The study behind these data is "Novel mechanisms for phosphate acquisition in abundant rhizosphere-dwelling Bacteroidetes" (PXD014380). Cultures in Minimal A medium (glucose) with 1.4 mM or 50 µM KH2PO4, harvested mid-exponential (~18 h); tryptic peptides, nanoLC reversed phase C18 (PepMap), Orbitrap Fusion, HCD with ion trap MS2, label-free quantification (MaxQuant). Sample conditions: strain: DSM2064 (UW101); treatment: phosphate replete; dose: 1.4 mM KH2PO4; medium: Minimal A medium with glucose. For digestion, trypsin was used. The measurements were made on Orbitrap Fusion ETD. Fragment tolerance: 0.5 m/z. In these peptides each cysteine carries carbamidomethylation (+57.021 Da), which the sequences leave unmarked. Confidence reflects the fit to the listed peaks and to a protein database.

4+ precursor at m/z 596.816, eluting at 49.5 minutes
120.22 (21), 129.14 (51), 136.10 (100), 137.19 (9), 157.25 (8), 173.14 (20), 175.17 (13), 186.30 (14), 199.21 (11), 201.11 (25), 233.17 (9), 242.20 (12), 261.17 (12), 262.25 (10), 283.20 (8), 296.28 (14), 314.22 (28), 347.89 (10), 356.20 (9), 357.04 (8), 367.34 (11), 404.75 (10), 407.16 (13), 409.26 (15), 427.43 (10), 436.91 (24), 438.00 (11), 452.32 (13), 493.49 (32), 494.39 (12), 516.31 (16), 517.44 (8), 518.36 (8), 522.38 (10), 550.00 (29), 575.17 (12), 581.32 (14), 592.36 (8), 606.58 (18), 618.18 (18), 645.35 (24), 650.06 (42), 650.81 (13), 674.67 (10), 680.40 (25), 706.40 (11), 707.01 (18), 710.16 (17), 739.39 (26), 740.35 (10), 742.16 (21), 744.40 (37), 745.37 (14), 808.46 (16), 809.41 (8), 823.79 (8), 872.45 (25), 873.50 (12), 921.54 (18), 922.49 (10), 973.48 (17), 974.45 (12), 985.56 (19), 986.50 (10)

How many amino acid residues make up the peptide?
It has 20 residues.

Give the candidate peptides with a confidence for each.
GKYDQFYALSLILKVEGM[Oxidation]HR
Match confidence: 0.99

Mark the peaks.
imm(F) (120.22) | imm(Y) (136.10) | y_1 (175.17) | b_2 (186.30) | y_7^2 (436.91) | y_8^2 (493.49) | y_4 (516.31) | b_5 (592.36) | y_10^2 (606.58) | y_5 (645.35) | y_11^2 (650.06) | y_12^2 (706.40) | b_6 (739.39) | b_6 13C (740.35) | y_13^2 (742.16) | y_6 (744.40) | y_6 13C (745.37) | y_14^2 (823.79) | y_7 (872.45) | y_7 13C (873.50) | b_8 (973.48) | b_8 13C (974.45) | y_8 (985.56) | y_8 13C (986.50)

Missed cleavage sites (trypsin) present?
2 found, after K2 and K14.

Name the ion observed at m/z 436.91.
The peak at m/z 436.91 is the ion y_7^2, which here means the last 7 residues (KVEGMHR), charge 2+.